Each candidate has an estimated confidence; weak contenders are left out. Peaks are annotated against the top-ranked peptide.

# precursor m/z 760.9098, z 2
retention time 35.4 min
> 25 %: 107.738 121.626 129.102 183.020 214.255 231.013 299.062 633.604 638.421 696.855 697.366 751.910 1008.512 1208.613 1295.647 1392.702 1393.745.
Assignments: 1208.613 y12, 1295.647 y13 +S, 1392.702 y14 +P, 696.855 y14 2+, 129.102 y1-H2O, 751.910 precursor-H2O 2+
Ranking: {"KPSGPAYVLGVGM[Oxidation]TK": "low, 40%"}
Precursor neutral mass: 1519.805 Da

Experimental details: The analysed material came from Aspergillus brasiliensis CBS 101740. Peptides were generated by digestion with trypsin. These spectra were measured on Q Exactive HF.